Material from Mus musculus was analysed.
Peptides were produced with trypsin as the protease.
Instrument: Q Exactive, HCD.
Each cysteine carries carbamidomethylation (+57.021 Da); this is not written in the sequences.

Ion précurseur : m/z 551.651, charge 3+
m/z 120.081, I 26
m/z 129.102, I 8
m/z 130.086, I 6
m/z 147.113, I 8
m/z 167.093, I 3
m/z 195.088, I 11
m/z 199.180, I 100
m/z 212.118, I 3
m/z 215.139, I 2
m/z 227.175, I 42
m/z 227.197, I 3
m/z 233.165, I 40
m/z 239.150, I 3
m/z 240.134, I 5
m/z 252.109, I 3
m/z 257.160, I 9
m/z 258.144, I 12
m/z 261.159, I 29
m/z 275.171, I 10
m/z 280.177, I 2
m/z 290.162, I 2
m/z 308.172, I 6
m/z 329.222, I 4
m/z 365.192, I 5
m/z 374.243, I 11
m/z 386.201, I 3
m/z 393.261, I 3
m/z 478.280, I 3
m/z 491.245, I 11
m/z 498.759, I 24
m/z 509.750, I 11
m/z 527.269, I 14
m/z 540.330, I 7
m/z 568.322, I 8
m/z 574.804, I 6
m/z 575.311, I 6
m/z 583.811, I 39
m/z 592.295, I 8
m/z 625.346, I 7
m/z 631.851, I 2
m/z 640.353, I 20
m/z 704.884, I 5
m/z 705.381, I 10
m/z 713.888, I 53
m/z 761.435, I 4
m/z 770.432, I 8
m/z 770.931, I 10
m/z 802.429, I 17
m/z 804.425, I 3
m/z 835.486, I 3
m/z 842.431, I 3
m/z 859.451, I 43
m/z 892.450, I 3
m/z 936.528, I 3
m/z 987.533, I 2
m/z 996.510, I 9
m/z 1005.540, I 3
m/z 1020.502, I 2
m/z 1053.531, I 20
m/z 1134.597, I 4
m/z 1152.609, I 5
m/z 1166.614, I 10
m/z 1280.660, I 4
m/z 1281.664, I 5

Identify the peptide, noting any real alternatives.
1) LLFILGHGPLTSEQK (firm)

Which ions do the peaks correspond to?
imm. F (120.081), y1-H2O (129.102), y1-NH3 (130.086), y1 (147.113), int GH-CO (167.093), int GH (195.088), a2 (199.180), int LT (215.139), b2 (227.175), int LF-CO (233.165), int GHG (252.109), y2-H2O (257.160), y2-NH3 (258.144), int LF (261.159), y2 (275.171), int LGH (308.172), int LGHG (365.192), b3 (374.243), y3-H2O (386.201), y4 (491.245), y9²⁺ (498.759), y10²⁺ (527.269), y11-H2O²⁺ (574.804), y11-H2O²⁺ 13C (575.311), y11²⁺ (583.811), y5 (592.295), y12²⁺ (640.353), y13-H2O²⁺ (704.884), y6 (705.381), y13²⁺ (713.888), y14²⁺ (770.432), y14²⁺ 13C (770.931), y7 (802.429), y8-NH3 (842.431), y8 (859.451), y9 (996.510), y10 (1053.531), y11 (1166.614)

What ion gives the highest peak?
Assignment for m/z 199.180: a2, i.e. the first 2 residues (LL), charge 1+, minus CO.

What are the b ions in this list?
b2 and b3.

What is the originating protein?
Odorant-binding protein 1a (Obp1a, Q9D3H2), residues 121 to 135.

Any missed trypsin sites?
None were missed.